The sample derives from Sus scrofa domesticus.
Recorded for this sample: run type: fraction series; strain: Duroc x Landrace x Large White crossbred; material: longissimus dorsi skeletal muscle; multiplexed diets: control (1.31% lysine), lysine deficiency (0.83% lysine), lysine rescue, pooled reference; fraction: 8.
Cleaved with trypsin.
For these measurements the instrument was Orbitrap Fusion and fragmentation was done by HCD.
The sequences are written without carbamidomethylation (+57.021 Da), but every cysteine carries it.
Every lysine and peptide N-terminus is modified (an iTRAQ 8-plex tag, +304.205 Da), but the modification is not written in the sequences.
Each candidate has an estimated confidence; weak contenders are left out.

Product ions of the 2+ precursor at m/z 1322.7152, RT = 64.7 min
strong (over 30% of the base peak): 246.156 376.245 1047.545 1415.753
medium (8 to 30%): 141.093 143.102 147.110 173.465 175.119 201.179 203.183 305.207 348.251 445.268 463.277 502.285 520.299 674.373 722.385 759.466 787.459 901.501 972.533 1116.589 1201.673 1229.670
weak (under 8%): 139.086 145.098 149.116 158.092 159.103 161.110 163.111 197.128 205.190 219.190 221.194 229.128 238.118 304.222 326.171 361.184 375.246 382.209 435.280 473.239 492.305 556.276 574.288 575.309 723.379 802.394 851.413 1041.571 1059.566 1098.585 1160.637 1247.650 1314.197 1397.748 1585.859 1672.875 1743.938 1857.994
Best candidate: ASGPGLNASGIPASLPVEFTIDAR
Match confidence: confident, 99%
Lower-ranked matches: none in contention
Elemental formula: C110[13C]7H190N31[15N]O37 | Theoretical neutral mass: 2643.4175 Da | Backbone bonds with an ion: 19 of 23 | Neutral mass: 2643.416 Da
Assignments:
158.092: y(1)-NH3
175.119: y(1)
197.128: PV internal
229.128: y(2)-NH3
246.156: y(2)
326.171: PVE internal
348.251: a(1)
361.184: y(3)
376.245: b(1)
382.209: PGLN internal
435.280: a(2)
445.268: b(2)-H2O
463.277: b(2)
473.239: PVEF internal
492.305: a(3)
502.285: b(3)-H2O
520.299: b(3)
574.288: PVEFT internal
575.309: y(5)
674.373: b(5)
722.385: y(6)
759.466: a(6)
787.459: b(6)
851.413: y(7)
901.501: b(7)
972.533: b(8)
1041.571: b(9)-H2O
1047.545: y(9)
1059.566: b(9)
1098.585: b(10)-H2O
1116.589: b(10)
1160.637: y(10)
1201.673: a(11)
1229.670: b(11)
1247.650: y(11)
1314.197: prec-NH3^2
1397.748: b(13)
1415.753: y(13)
1585.859: y(15)
1672.875: y(16)
1743.938: y(17)
1857.994: y(18)